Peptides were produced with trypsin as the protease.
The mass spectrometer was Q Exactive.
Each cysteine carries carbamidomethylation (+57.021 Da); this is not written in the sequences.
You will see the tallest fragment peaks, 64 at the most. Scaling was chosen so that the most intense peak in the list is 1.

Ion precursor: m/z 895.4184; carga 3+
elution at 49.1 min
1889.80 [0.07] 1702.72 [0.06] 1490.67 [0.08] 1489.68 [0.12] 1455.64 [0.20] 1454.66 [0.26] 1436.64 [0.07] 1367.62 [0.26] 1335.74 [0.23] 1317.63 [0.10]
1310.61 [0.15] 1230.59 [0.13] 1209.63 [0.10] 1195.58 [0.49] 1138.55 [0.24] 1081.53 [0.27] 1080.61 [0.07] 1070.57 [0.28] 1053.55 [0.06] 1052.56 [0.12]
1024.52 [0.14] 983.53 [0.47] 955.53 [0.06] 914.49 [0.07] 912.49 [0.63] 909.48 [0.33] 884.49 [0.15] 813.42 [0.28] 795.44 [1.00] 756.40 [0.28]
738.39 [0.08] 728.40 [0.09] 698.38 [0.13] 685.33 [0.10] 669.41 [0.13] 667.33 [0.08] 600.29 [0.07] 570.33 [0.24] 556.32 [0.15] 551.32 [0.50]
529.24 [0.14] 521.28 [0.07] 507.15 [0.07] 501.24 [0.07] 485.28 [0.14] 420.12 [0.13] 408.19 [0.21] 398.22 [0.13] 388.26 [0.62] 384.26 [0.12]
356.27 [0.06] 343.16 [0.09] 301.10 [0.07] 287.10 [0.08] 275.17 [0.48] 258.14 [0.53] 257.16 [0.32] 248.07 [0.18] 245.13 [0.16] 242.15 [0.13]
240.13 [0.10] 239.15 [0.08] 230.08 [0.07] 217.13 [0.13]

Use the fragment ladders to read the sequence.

The precursor m/z of 895.4184 at charge 3+ translates to a neutral mass of 2683.233 Da.

y series from the C-terminal end, starting value H2O + H+ (19.018):
y2 275.17: +256.15 = tentatively K + Q, order unknown
y3 388.26: +113.09 = L/I
y4 551.32: +163.06 = Y
y5 698.38: +147.06 = F
y6 795.44: +97.06 = P
y7 909.48: +114.04 = N
y8 1024.52: +115.04 = D
y9 1081.53: +57.01 = G
y10 1138.55: +57.02 = G
y11 1195.58: +57.03 = G
y12 1310.61: +115.03 = D
y13 1367.62: +57.01 = G
y14 1454.66: +87.04 = S
Gap between the last y ion and the whole peptide (MH+): 1229.58 = residues not identified by this step

Take a proton (1.007) as the start and read the b series from the N-terminus:
b? 384.26: +383.25 = residues not identified by this step
b? 570.33: +186.07 = tentatively W, or A + D, or E + G, order unknown
b? 756.40: +186.07 = W
b? 813.42: +57.02 = G
b? 912.49: +99.07 = V
b? 983.53: +71.04 = A
b? 1070.57: +87.04 = S
b? 1230.59: +160.02 = C(+57.02)
b? 1317.63: +87.04 = S
b? 1489.68: +172.05 = tentatively D + G, order unknown
b? 1889.80: +400.12 = residues not identified by this step

Partial sequence: [383.25][186.07]WGVASCSGDGGGDNPFYL[256.15]. L stands for leucine or isoleucine, which have the same mass.

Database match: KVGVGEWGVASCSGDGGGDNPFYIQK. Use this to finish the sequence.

KVGV accounts for the 383.25 gap (calc. 383.253).
GE accounts for the 186.07 gap (calc. 186.064).
QK accounts for the 256.15 gap (calc. 256.154).
Calculated mass 2683.234 Da; observed 2683.233 Da.

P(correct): 0.99
Explained peaks: PF-CO internal (217.13); DN internal (230.08); IQ internal (242.15); PF internal (245.13); SC internal (248.07); y2-H2O (257.16); y2-NH3 (258.14); y2 (275.17); GDN internal (287.10); a4 (356.27); b4 (384.26); y3 (388.26); y6^2+ (398.22); PFY internal (408.19); CSGD internal (420.12); PFYI internal (521.28); y4 (551.32); b6 (570.33); y5 (698.38); b7-H2O (738.39); b7 (756.40); y6 (795.44); b8 (813.42); y7 (909.48); b9 (912.49); b10 (983.53); y8 (1024.52); b11-H2O (1052.56); b11-NH3 (1053.55); b11 (1070.57); y9 (1081.53); y10 (1138.55); y11 (1195.58); b12 (1230.59); y12 (1310.61); b13 (1317.63); y13 (1367.62); y14-H2O (1436.64); y14 (1454.66); b15 (1489.68); b20 (1889.80)